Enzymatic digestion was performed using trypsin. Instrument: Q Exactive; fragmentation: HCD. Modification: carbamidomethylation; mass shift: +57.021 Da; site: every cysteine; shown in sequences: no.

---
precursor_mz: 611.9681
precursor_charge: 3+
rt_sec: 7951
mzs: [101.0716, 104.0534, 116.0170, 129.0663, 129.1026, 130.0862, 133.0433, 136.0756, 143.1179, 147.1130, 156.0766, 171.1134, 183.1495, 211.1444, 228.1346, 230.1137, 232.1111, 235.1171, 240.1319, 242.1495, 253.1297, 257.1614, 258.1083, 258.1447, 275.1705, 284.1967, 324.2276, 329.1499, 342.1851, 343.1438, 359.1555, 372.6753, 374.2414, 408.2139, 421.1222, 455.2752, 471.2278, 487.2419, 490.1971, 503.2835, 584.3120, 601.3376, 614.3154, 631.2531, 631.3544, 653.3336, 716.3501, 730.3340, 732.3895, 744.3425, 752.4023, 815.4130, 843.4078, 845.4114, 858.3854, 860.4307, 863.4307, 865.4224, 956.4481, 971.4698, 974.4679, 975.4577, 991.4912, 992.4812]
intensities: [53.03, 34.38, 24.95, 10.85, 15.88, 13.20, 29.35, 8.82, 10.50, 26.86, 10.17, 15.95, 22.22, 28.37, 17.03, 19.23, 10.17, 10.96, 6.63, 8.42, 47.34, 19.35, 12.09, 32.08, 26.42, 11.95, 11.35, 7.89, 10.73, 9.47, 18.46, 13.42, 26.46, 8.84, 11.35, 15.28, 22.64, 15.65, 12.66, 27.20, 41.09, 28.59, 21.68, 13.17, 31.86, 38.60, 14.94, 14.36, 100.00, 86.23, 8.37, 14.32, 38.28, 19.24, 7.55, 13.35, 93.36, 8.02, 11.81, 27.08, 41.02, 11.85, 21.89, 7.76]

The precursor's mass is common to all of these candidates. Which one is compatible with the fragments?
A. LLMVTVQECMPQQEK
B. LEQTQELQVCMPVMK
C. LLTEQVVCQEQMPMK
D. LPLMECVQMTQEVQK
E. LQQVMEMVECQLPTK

Best fit: D
For the b and y ions, the match counts are 1 for A, 2 for B, 1 for C, 13 for D and 2 for E.

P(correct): 95%
Fragment matches:
* 101.0716 = imm. Q
* 104.0534 = imm. M
* 129.1026 = y1-H2O+
* 130.0862 = y1-NH3+
* 133.0433 = imm. C(cam)
* 147.1130 = y1+
* 183.1495 = a2+
* 211.1444 = b2+
* 228.1346 = int(VQ)
* 230.1137 = int(TQ)
* 257.1614 = y2-H2O+
* 258.1083 = int(QE)
* 258.1447 = y2-NH3+
* 275.1705 = y2+
* 324.2276 = b3+
* 342.1851 = int(PLM)
* 359.1555 = int(TQE)
* 374.2414 = y3+
* 421.1222 = int(MEC)
* 471.2278 = int(PLME)
* 487.2419 = y8-H2O++
* 490.1971 = int(MTQE)
* 503.2835 = y4+
* 584.3120 = b5+
* 614.3154 = y5-NH3+
* 716.3501 = a6+
* 732.3895 = y6+
* 744.3425 = b6+
* 815.4130 = a7+
* 843.4078 = b7+
* 845.4114 = y7-H2O+
* 863.4307 = y7+
* 971.4698 = b8+
* 974.4679 = y8-NH3+
* 991.4912 = y8+